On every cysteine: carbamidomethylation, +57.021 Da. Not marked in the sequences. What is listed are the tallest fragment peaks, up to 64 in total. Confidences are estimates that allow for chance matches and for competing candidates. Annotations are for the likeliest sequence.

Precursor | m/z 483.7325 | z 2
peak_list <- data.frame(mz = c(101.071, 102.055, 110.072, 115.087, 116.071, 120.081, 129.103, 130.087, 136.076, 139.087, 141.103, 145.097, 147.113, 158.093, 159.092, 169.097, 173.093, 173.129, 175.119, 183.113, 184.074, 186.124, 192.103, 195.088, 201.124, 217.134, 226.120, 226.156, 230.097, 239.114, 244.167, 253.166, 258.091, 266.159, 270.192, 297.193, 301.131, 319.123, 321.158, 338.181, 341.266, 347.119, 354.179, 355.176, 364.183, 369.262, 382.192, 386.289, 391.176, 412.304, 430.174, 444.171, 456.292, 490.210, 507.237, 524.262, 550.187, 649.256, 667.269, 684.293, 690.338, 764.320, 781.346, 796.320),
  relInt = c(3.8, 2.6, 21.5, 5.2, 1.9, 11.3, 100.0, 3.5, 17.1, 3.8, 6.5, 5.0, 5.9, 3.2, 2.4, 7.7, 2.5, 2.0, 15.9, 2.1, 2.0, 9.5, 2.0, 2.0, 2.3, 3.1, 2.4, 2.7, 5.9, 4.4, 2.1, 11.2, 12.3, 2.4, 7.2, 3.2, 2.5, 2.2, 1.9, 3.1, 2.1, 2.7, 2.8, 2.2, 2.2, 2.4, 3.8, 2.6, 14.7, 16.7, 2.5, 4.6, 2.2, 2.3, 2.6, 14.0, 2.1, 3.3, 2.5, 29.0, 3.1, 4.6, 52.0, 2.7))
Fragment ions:
y1 +R 175.119
y2 +Y 338.181
y3 +W 524.262
y4 +C 684.293
y5 +P 781.346
y5^2 391.176
b2 +GK 186.124
y1-NH3 158.093
y2-NH3 321.158
y3-NH3 507.237
y4-NH3 667.269
y5-NH3 764.320
b2-NH3 169.097
int(PCW) 444.171
imm. Y 136.076
imm. W 159.092
Suggested sequence: GKPCWYR
Confidence: 0.99
Modifications: only the fixed ones
Error: -3.8 ppm
Protein match: Farnesyl pyrophosphate synthase (fpp, Q92250)
Residues: 106-112
Taxon: Neurospora crassa
Measured neutral mass: 965.450 Da
Stretches of unproven order: G1-K2

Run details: Derived from Neurospora crassa. Protease: trypsin. Instrument | Q Exactive.